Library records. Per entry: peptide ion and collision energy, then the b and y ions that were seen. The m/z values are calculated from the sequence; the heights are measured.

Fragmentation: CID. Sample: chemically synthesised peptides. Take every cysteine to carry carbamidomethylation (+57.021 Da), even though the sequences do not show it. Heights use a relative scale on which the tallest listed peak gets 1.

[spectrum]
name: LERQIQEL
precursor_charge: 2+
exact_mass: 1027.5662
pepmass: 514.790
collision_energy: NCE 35
Peak m/z	intensity	assignment
243.13	0.341	b2
261.14	0.101	y2
264.15	0.003	b4++
320.69	0.006	b5++
384.72	0.075	b6++
389.20	0.128	y3
393.73	0.020	y6++
399.24	0.056	b3
449.24	1.000	b7++
458.25	0.073	y7++
502.29	0.020	y4
527.29	0.045	b4
630.35	0.024	y5
640.38	0.371	b5
768.44	0.631	b6
786.45	0.112	y6
897.48	0.084	b7
915.49	0.016	y7

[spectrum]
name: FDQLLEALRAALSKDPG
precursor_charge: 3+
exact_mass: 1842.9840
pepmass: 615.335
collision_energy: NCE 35
Peak m/z	intensity	assignment
173.09	0.008	y2
252.13	0.001	y5++
263.10	0.067	b2
288.12	0.044	y3
308.67	0.018	y6++
344.19	0.002	y7++
379.71	0.001	y8++
391.16	0.133	b3
416.21	0.100	y4
457.76	0.226	y9++
503.25	0.301	y5
504.25	0.181	b4
514.30	0.148	y10++
543.80	0.242	b9++
549.82	0.183	y11++
579.32	0.246	b10++
616.33	0.001	y6
617.33	0.001	b5
670.88	1.000	y13++
671.38	1.000	b12++
687.37	0.101	y7
714.90	0.136	b13++
727.42	0.281	y14++
746.37	0.042	b6
758.40	0.181	y8
791.45	0.462	y15++
817.41	0.039	b7
836.46	0.405	b15++
848.97	0.155	y16++
914.51	0.003	y9
930.49	0.052	b8
1027.59	0.003	y10
1086.59	0.008	b9
1098.63	0.001	y11
1157.63	0.009	b10
1227.67	0.001	y12
1228.67	0.031	b11
1341.75	0.005	b12
1428.78	0.001	b13

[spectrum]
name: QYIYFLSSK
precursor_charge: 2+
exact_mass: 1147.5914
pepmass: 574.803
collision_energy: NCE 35
Peak m/z	intensity	assignment
234.14	0.043	y2
291.17	0.001	y5++
292.13	0.105	b2
321.18	0.394	y3
372.70	0.008	y6++
405.21	0.102	b3
429.24	0.170	y7++
434.26	0.596	y4
510.77	0.009	y8++
568.28	0.015	b4
581.33	0.890	y5
715.34	0.014	b5
744.39	1.000	y6
828.43	0.019	b6
857.48	0.362	y7
915.46	0.010	b7
1002.49	0.005	b8
1020.54	0.016	y8

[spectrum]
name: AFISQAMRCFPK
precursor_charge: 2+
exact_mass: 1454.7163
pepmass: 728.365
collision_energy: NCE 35
Peak m/z	intensity	assignment
219.11	0.053	b2
244.17	0.277	y2
332.20	0.044	b3
391.23	0.066	y3
419.23	0.039	b4
453.24	0.027	b8++
455.23	0.017	y7++
519.25	0.045	y8++
533.25	0.048	b9++
547.29	0.054	b5
551.26	0.101	y4
562.77	0.278	y9++
606.79	0.032	b10++
618.32	0.064	b6
619.31	0.325	y10++
655.31	0.033	b11++
692.85	0.076	y11++
707.37	0.205	y5
749.37	0.019	b7
838.41	0.151	y6
905.47	0.158	b8
909.44	0.244	y7
1037.50	0.110	y8
1065.50	0.133	b9
1124.53	0.193	y9
1212.57	1.000	b10
1237.62	0.051	y10
1309.62	0.008	b11

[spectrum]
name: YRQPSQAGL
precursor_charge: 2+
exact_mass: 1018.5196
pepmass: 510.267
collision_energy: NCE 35
Peak m/z	intensity	assignment
189.12	0.299	y2
260.16	0.274	y3
320.17	0.287	b2
380.69	0.043	b6++
388.22	0.107	y4
416.21	0.504	b7++
428.74	0.007	y8++
444.72	1.000	b8++
448.23	0.556	b3
475.25	0.054	y5
545.28	0.054	b4
572.30	0.502	y6
632.32	0.182	b5
700.36	0.281	y7
760.37	0.850	b6
831.41	0.744	b7
856.46	0.015	y8
888.43	0.178	b8

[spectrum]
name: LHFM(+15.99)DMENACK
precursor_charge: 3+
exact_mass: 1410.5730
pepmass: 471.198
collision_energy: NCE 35
Peak m/z	intensity	assignment
147.11	0.043	y1
189.59	0.004	y3++
246.62	0.101	y4++
251.15	0.059	b2
273.13	0.016	b4++
307.14	0.069	y2
311.14	0.086	y5++
330.64	0.100	b5++
376.66	0.128	y6++
378.18	0.265	y3
396.16	0.589	b6++
398.22	0.037	b3
434.17	0.054	y7++
460.69	1.000	b7++
492.22	0.817	y4
517.71	0.180	b8++
545.25	0.109	b4
553.23	0.125	b9++
581.22	0.160	y9++
621.27	0.940	y5
633.24	0.230	b10++
649.75	0.020	y10++
660.28	0.363	b5
752.31	0.033	y6
791.32	0.122	b6
867.33	0.009	y7
920.36	0.043	b7
1105.44	0.003	b9